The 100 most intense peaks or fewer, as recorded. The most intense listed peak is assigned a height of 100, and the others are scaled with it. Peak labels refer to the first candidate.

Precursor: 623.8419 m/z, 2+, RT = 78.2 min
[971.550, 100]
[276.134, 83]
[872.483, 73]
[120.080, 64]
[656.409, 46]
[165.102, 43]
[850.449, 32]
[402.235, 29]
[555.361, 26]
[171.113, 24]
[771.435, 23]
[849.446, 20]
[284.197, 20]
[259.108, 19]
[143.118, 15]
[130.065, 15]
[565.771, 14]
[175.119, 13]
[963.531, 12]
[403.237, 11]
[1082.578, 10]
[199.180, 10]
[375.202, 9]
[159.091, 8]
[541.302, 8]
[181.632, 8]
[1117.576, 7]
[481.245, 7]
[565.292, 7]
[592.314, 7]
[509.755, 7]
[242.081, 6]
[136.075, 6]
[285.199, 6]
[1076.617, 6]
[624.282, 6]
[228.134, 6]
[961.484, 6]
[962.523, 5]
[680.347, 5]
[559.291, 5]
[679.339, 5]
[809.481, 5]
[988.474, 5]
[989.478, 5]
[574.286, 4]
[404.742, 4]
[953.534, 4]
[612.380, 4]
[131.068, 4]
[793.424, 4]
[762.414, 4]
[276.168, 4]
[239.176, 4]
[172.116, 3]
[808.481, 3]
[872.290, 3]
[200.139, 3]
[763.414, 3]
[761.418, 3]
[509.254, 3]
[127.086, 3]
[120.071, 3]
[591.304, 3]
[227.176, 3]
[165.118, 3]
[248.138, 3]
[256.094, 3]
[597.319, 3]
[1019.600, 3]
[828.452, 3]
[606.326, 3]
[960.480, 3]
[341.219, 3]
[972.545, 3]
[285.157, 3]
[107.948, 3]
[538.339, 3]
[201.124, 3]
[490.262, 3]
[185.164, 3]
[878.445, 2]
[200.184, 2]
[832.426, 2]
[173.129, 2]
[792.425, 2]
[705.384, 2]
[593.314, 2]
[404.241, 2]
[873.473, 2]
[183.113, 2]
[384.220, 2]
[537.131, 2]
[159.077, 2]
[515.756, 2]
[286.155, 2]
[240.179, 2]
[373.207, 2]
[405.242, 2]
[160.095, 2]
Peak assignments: 175.12: y(1) +R, 555.36: y(5), 656.41: y(6) +T, 771.44: y(7) +D, 872.48: y(8) +T, 971.55: y(9) +V, 276.13: b(2) +FQ, 375.20: b(3) +V, 538.34: y(5)-NH3, 953.53: y(9)-H2O, 1082.58: y(10)-NH3, 541.30: y(10)-H2O 2+, 259.11: b(2)-NH3, 248.14: a(2), 143.12: internal-GL-CO, 171.11: internal-GL, 173.13: internal-VT-CO, 183.11: internal-VT-H2O, 199.18: internal-LL-CO, 200.14: internal-QV-CO, 201.12: internal-VT, 227.18: internal-LL, 228.13: internal-QV, 284.20: internal-GLL, 120.08: immonium F, 172.12: internal-GL 13C, 200.18: internal-LL-CO 13C, 285.20: internal-GLL 13C, 972.55: y(9) 13C
Interpretation: FQVTDTPGLLR (prob. 0.99)
Mods: none; Formula: C56H91N15O17; Theoretical neutral mass: 1245.6717 Da; Mass error: -2.0 ppm; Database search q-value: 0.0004; Observed mass: 1245.669 Da

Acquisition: The biological material was derived from Arabidopsis thaliana. Experimental condition: genotype: DCS2 overexpression (YFP tag); treatment: immunoprecipitation bait DCS2 (YFP tag). Protease: trypsin. Tandem mass spectra were obtained on Orbitrap Fusion by means of HCD fragmentation.